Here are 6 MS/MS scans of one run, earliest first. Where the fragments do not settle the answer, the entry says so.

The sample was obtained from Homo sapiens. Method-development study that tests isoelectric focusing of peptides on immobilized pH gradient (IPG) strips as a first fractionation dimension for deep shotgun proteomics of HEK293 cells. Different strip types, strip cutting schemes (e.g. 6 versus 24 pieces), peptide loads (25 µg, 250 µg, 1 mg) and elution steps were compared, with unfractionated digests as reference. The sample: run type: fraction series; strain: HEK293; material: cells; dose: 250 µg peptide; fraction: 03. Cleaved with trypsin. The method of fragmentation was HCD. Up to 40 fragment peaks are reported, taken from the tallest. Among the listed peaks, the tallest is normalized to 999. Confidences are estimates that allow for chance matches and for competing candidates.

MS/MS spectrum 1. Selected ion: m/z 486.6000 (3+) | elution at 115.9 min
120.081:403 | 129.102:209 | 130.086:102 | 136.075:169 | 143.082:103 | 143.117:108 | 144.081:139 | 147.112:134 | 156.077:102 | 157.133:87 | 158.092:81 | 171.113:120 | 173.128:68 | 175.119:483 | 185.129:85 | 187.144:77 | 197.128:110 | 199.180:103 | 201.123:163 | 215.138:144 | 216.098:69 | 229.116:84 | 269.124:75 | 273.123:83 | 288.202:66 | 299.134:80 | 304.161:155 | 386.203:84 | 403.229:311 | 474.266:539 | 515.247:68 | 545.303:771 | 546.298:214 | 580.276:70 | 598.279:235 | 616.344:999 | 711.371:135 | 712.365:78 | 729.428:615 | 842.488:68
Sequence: LGESQTLLAAAVER (confidence 99%)
Mass error: -7.1 ppm
Matched intensity: 72%
Bonds covered: 9 of 13
From protein: TATA element modulatory factor (TMF1, P82094)
Protein positions: 800-813
Order not fixed by the main ion series: L1-G2, E3-Q5, T6-L7
Fragment assignments:
* 143.082 = int. AA
* 143.117 = a2
* 157.133 = int. LA-CO
* 158.092 = y1-NH3
* 171.113 = b2
* 175.119 = y1
* 185.129 = int. LA
* 187.144 = int. TL-CO
* 197.128 = int. TL-H2O
* 201.123 = int. VE-CO
* 215.138 = int. TL
* 216.098 = int. SQ
* 229.116 = int. VE
* 304.161 = y2
* 386.203 = y3-NH3
* 403.229 = y3
* 474.266 = y4
* 515.247 = b5
* 545.303 = y5
* 598.279 = b6-H2O
* 616.344 = y6
* 711.371 = b7-H2O
* 729.428 = y7

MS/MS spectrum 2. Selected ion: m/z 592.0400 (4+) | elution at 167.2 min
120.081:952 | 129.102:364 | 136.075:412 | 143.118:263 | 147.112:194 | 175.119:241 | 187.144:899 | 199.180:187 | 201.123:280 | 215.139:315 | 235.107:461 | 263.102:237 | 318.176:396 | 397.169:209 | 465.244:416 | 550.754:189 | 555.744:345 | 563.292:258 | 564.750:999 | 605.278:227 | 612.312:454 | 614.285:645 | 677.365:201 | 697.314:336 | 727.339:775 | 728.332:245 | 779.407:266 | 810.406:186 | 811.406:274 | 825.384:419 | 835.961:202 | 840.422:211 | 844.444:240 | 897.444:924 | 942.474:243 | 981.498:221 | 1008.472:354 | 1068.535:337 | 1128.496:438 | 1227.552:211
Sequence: RKYDFDSSEVLQGLDFFGNK (confidence 99%)
Mass error: -3.3 ppm
Matched intensity: 65%
Bonds covered: 11 of 19
From protein: Probable ATP-dependent RNA helicase DDX52 (DDX52, Q9Y2R4)
Protein positions: 33-52
Order not fixed by the main ion series: R1-D4, F5-D6, S7-E9, L11-Q12, G18-N19
Fragment assignments:
* 120.081 = imm F
* 129.102 = y1-H2O
* 136.075 = imm Y
* 147.112 = y1
* 235.107 = int. DF-CO
* 263.102 = int. DF
* 318.176 = y3
* 465.244 = y4
* 555.744 = b9-H2O²⁺
* 563.292 = b4
* 564.750 = b9²⁺
* 605.278 = b10-H2O²⁺
* 612.312 = y5
* 614.285 = b10²⁺
* 727.339 = y6
* 825.384 = b6
* 840.422 = y7
* 897.444 = y8
* 1008.472 = y9-NH3
* 1128.496 = b9
* 1227.552 = b10

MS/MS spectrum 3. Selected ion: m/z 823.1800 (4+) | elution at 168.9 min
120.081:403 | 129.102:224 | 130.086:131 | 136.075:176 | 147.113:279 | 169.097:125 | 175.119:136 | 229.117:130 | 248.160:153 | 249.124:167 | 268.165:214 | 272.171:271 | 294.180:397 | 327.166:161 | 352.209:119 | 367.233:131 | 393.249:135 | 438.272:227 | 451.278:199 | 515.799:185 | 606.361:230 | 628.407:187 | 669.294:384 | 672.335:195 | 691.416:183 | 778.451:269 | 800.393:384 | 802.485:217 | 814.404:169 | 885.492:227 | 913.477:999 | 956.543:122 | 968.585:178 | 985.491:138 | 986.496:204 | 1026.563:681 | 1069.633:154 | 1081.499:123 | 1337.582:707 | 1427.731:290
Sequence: PAVVAPAPVVEAVSTPSAAFPSDATAEQGPILTK picked at isotope +1 (confidence 90%)
Matched intensity: 33%
Bonds covered: 12 of 33
From protein: Interleukin enhancer-binding factor 3 (ILF3, Q12906)
Protein positions: 490-523
Order not fixed by the main ion series: P1-A2, P6-A7, P8-V9, V10-F20, P21-T25, E27-Q28, G29-L32
Fragment assignments:
* 120.081 = imm F
* 129.102 = y1-H2O
* 130.086 = y1-NH3
* 147.113 = y1
* 169.097 = b2
* 248.160 = y2
* 268.165 = b3
* 327.166 = int. PSAA
* 367.233 = b4
* 438.272 = b5
* 606.361 = b7
* 628.407 = y6
* 802.485 = b9
* 885.492 = y8
* 956.543 = y9
* 1427.731 = y14

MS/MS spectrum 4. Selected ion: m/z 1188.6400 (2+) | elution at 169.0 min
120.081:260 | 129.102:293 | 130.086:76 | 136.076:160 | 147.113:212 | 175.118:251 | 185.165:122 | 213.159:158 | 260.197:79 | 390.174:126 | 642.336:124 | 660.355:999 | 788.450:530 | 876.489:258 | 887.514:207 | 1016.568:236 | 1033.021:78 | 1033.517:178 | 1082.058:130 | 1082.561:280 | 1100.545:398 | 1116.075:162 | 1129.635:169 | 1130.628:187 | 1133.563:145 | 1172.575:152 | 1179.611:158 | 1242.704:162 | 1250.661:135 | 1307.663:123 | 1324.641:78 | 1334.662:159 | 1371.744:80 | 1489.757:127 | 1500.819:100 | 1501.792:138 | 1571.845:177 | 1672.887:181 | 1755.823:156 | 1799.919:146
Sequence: LVSAGFQTAEELLEVKPSELSK picked at isotope +1 (confidence 90%)
Matched intensity: 58%
Bonds covered: 11 of 21
From protein: DNA repair protein RAD51 homolog 3 (RAD51C, O43502)
Protein positions: 27-48
Order not fixed by the main ion series: L1-V2, S3-Q7, P17-S21
Fragment assignments:
* 120.081 = imm F
* 129.102 = y1-H2O
* 130.086 = y1-NH3
* 147.113 = y1
* 185.165 = a2
* 213.159 = b2
* 642.336 = y6-H2O
* 660.355 = y6
* 788.450 = y7
* 887.514 = y8
* 1016.568 = y9
* 1082.058 = y20²⁺
* 1082.561 = y20²⁺ M+1
* 1129.635 = y10
* 1133.563 = b11
* 1179.611 = precursor-NH3²⁺
* 1500.819 = y13
* 1571.845 = y14
* 1672.887 = y15

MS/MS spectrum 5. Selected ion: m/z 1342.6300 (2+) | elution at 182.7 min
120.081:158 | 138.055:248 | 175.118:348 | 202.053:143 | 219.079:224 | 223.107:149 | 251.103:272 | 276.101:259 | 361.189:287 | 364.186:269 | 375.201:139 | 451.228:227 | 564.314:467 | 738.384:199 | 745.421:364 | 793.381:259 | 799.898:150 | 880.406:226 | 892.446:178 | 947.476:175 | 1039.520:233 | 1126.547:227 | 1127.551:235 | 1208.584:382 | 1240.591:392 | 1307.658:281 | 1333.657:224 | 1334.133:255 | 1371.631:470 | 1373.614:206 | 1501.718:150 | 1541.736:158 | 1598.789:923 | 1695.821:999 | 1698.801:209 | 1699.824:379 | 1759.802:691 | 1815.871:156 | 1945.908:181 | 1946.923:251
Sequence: SYLFNIMDTPGHVNFSDEVTAGLR picked at isotope +1 (confidence 60%) / SYLFN[+0.9840]IMDTPGHVNFSDEVTAGLR (confidence 25%)
The extra dalton could be deamidation or an isotope peak.
From protein: 116 kDa U5 small nuclear ribonucleoprotein component (EFTUD2, Q15029)
Protein positions: 197-220
Fragment assignments for the first candidate:
* 120.081 = imm F
* 175.118 = y1
* 223.107 = a2
* 251.103 = b2
* 361.189 = int. VNF
* 364.186 = b3
* 375.201 = int. LFN
* 738.384 = b6
* 745.421 = y7
* 799.898 = y15²⁺
* 947.476 = y9
* 1208.584 = y11
* 1307.658 = y12
* 1501.718 = y14
* 1598.789 = y15
* 1699.824 = y16
* 1945.908 = y18
* 1946.923 = y18 M+1

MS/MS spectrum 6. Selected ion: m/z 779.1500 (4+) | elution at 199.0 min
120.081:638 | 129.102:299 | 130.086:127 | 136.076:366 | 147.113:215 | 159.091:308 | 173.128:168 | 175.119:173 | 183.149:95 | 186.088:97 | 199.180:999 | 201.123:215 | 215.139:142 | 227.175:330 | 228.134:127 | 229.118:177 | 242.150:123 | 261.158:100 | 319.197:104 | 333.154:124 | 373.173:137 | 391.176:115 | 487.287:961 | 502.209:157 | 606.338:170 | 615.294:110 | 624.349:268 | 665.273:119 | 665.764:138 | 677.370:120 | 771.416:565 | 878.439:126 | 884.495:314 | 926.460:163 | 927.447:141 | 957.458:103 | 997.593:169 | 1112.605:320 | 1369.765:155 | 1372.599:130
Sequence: LIQGFWLIDHNDYESGLDLLFHPATAK (confidence 90%)
Mass error: +1.6 ppm
Matched intensity: 79%
Bonds covered: 10 of 26
From protein: Protein ELYS (AHCTF1, Q8WYP5)
Protein positions: 811-837
Order not fixed by the main ion series: Q3-E14, S15-L17, P23-A24, T25-A26
Fragment assignments:
* 120.081 = imm F
* 129.102 = y1-H2O
* 130.086 = y1-NH3
* 136.076 = imm Y
* 147.113 = y1
* 159.091 = imm W
* 186.088 = int. QG
* 199.180 = a2
* 201.123 = y2-NH3
* 227.175 = b2
* 229.118 = int. ID
* 242.150 = int. IQ
* 261.158 = int. LF
* 319.197 = y3
* 333.154 = int. QGF
* 373.173 = int. SGLD
* 391.176 = int. GFW
* 487.287 = y5
* 606.338 = y6-H2O
* 624.349 = y6
* 771.416 = y7
* 884.495 = y8
* 997.593 = y9
* 1112.605 = y10
* 1369.765 = y13